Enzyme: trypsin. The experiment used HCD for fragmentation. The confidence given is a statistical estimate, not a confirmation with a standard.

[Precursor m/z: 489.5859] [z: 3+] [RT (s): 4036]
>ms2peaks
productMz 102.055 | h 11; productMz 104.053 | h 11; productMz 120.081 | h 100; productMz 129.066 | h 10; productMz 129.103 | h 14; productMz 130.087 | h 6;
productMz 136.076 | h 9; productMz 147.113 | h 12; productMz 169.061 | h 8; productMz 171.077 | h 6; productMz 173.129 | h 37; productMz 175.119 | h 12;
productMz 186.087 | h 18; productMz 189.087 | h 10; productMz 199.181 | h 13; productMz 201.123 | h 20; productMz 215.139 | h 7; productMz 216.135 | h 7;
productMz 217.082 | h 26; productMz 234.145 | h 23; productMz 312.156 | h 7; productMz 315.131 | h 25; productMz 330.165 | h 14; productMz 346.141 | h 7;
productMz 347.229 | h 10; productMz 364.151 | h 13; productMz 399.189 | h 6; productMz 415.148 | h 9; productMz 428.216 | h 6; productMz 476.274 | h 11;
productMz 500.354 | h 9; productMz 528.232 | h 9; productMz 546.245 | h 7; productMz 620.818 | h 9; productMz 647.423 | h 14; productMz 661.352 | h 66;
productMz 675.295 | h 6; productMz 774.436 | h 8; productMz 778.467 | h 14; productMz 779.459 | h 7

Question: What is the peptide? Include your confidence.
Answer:
* TDLSEFLGQELSK (99%)

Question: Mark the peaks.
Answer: Imm-F 120.081; y6 661.352; internal LS-CO 173.129; b2 217.082; internal GQE 315.131; y2 234.145; internal LS 201.123; internal GQ 186.087; y1-H2O 129.103; b3 330.165; internal SEF 364.151; y1 147.113; y4 476.274; Imm-E 102.055; a2 189.087; y3 347.229; b5-H2O 528.232; y7 774.436; y2-H2O 216.135; b3-H2O 312.156; b5 546.245; internal SEF-H2O 346.141; b4-H2O 399.189; b6-H2O 675.295; internal LGQE 428.216; y1-NH3 130.087